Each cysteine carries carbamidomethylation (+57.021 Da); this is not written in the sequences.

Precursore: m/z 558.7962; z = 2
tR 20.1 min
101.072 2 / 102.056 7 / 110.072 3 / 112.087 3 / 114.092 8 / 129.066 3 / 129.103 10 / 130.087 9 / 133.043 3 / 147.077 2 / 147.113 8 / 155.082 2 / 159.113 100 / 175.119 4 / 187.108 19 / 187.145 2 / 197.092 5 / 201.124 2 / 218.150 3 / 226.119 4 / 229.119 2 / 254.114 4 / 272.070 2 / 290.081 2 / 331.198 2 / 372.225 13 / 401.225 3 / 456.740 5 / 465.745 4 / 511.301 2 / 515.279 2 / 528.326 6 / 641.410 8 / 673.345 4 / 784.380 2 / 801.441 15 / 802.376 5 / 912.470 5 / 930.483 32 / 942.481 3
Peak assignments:
ion	m/z
int. GA-CO	101.072
E immonium	102.056
R-NH3 immonium	112.087
int. GA	129.066
y1-H2O	129.103
y1-NH3	130.087
C(cam) immonium	133.043
y1	147.113
int. PG	155.082
a2	159.113
b2	187.108
y2-NH3	201.124
y2	218.150
int. PGA	226.119
int. VE	229.119
int. EC-H2O	272.070
int. EC	290.081
y4	372.225
y7++	401.225
y8-H2O++	456.740
y8++	465.745
y5-NH3	511.301
y9++	515.279
y5	528.326
y6	641.410
y7	801.441
y8-H2O	912.470
y8	930.483
Top candidate: SVECLRPGAK
P(correct): 99%
Modifications: only the fixed ones
Chemical formula: C46H81N15O15S
Calculated mass: 1115.5757 Da
Share of listed intensity explained: 86%
Source protein: Complement factor I (CFI, A0A9L0RE17)
Residues: 150-159
Organism: Equus caballus
Order not fixed by the main ion series: P7-G8

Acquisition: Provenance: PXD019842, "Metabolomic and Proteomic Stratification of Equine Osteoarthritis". The sample is from Equus caballus. Conditions of this sample: material: synovial fluid; extract: native (no depletion). Proteins were cut into peptides with trypsin. Mass spectrometer: Q Exactive.